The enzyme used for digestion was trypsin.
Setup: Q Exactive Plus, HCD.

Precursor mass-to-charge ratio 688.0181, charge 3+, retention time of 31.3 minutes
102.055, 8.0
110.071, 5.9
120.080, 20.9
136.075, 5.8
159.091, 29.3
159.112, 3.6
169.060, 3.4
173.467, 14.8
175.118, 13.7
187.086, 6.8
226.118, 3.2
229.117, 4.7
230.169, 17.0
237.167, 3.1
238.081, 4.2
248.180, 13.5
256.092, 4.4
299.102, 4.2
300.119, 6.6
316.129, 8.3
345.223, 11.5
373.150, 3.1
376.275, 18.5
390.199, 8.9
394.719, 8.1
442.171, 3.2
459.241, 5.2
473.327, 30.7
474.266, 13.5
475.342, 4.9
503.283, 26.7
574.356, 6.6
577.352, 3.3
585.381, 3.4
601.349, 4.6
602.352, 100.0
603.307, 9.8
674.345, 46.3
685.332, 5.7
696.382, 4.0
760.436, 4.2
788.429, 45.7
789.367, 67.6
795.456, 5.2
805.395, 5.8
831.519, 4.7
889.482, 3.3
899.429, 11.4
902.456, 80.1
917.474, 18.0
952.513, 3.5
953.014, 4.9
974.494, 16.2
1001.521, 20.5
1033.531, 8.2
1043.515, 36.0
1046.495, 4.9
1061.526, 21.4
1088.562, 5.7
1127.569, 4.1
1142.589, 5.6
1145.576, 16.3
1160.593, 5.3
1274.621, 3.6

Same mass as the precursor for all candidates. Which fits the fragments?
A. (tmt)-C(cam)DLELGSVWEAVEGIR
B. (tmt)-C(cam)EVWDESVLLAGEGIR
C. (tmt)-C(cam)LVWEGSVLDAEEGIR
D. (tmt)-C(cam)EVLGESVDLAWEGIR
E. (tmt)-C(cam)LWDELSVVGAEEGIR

The peptide is (tmt)-C(cam)LVWEGSVLDAEEGIR (C).

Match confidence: 99%
Peak annotations:
- 602.35: b3
- 902.46: y8
- 789.37: y7
- 674.35: y6
- 788.43: b4
- 1043.52: b7-H2O
- 159.09: imm. W
- 503.28: b2
- 1061.53: b7
- 1001.52: y9
- 917.47: b5
- 230.17: tag ion
- 1145.58: y11
- 974.49: b6
- 175.12: y1
- 474.27: y4
- 345.22: y3
- 603.31: y5
- 390.20: b1
- 316.13: int(WE)
- 1033.53: a7
- 102.06: imm. E
- 574.36: a3
- 1088.56: y10
- 1142.59: b8-H2O
- 1160.59: b8
- 229.12: int(LD)
- 760.44: a4
- 1127.57: y11-H2O
- 1274.62: y12
- 889.48: a5
- 373.15: int(WEG)